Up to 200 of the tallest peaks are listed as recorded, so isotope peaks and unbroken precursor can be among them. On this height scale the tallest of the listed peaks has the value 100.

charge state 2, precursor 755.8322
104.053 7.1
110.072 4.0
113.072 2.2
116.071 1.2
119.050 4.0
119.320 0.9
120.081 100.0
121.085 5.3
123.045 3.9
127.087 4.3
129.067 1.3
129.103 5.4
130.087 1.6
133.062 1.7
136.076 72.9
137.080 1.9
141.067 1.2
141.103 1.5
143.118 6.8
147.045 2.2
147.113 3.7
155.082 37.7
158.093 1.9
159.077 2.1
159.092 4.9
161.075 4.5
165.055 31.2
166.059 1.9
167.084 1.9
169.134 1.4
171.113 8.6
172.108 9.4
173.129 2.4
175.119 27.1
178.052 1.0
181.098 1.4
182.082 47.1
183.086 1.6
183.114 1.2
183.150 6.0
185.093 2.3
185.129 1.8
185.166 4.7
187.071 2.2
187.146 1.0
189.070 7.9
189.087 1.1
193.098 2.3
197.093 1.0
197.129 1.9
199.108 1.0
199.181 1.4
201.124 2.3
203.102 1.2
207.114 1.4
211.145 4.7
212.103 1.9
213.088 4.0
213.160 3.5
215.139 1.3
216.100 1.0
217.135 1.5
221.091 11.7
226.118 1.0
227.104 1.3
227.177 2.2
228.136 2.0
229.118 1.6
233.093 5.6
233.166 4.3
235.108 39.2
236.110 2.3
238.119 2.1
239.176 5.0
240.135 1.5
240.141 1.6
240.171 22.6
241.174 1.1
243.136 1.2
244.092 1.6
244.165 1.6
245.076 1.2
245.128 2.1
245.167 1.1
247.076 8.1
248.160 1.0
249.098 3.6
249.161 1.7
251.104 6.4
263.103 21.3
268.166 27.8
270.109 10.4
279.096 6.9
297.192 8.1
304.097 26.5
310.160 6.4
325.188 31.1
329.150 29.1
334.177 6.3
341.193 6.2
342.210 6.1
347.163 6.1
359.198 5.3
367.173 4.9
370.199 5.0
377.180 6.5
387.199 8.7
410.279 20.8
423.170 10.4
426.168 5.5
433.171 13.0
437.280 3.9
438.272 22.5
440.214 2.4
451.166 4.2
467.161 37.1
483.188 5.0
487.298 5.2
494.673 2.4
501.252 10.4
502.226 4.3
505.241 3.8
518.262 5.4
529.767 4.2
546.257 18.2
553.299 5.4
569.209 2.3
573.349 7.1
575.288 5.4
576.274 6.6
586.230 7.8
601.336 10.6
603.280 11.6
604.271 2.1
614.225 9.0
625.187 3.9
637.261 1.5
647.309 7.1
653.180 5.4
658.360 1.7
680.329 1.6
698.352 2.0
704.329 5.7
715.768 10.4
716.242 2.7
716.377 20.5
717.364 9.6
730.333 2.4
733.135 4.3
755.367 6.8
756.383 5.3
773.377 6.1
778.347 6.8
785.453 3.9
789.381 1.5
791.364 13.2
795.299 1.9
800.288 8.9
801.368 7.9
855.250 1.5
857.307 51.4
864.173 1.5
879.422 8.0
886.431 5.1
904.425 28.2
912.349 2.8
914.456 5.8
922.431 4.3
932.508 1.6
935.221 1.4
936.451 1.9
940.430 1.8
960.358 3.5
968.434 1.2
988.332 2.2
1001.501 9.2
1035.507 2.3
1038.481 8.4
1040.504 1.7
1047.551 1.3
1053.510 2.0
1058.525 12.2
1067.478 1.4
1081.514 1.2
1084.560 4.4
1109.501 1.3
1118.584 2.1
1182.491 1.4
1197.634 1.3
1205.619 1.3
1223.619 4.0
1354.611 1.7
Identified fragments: y1 182.082, y2 329.150, y6 795.299, b2 279.096, b4 433.171, b5 546.257, b6 603.280, b8 879.422, b9 936.451, b10 1067.478, y3-H2O 426.168, y5-H2O 614.225, b7-H2O 698.352, a2 251.104, a5 518.262, internal-GIG 228.136, internal-PGI 268.166, internal-DPG 270.109, internal-GMD 304.097, internal-PGIG 325.188, internal-GIY 334.177, internal-PGIGI 438.272, internal-GMDF 451.166, internal-YGMD 467.161, internal-PGIGIY 601.336, immonium M 104.053, immonium F 120.081, immonium Y 136.076, immonium F M+1 121.085, immonium Y M+1 137.080, y1 M+1 183.086
Suggested sequence: YDPGIGIYGMDFY (firm)
PTMs: none
Chemical formula: C72H95N13O21S
Intensity explained: 38%
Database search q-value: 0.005
Protein: 60S ribosomal protein L11 (SMACR_05964, A0A8S8ZY52)
Cleavage: one end was not made by the enzyme

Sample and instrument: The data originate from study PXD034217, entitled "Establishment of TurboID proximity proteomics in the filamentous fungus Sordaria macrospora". The sample under study is from Sordaria macrospora. Proteolysis: trypsin. The mass spectrometer used for acquisition was Q Exactive HF. Processing: isotope clusters collapsed and converted to charge 1; other peaks left as measured.